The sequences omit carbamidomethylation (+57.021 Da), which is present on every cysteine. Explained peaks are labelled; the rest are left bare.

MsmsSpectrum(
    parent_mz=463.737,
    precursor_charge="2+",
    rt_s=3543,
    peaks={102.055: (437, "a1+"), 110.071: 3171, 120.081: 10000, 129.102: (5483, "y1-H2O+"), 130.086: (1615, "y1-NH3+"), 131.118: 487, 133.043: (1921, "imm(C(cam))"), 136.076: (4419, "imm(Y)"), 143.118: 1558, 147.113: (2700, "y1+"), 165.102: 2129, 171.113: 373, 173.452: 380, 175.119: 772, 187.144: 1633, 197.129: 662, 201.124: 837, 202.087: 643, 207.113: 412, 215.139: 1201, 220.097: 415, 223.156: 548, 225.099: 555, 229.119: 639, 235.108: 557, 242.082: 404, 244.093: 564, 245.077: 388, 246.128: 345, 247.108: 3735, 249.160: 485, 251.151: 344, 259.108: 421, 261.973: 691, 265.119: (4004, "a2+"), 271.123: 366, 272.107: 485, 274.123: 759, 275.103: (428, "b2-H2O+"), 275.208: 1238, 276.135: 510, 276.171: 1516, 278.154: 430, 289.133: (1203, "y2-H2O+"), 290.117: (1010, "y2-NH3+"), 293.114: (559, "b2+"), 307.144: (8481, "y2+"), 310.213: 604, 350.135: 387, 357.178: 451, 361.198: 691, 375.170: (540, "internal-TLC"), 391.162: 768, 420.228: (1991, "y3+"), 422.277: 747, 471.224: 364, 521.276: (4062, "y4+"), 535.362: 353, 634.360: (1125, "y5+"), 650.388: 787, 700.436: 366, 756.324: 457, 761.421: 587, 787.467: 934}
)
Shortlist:
1. EYITLCK (prob. 98%)
PTMs: only the fixed ones; Monoisotopic mass: 925.4579 Da; Intensity explained: 46%; Protein's organism: Fusobacterium nucleatum; Measured neutral mass: 925.459 Da; Order taken from the database: E1-Y2
Looks chimeric with: FQDIFKK (2+, m/z 463.26): y2+ = 275.208 | b2+ = 276.135 | b3+ = 391.162 | y3+ = 422.277 | y4+ = 535.362 | y5+ = 650.388

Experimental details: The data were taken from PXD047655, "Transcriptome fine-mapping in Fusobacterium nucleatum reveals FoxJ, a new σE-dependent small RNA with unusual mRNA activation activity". Origin (species): Fusobacterium nucleatum subsp. nucleatum ATCC 23726. Sample conditions: strain: ATCC 23726; material: cells; genome: NZ_CP028109.1. Digestion enzyme: trypsin. Data were collected with HCD fragmentation on Orbitrap Fusion.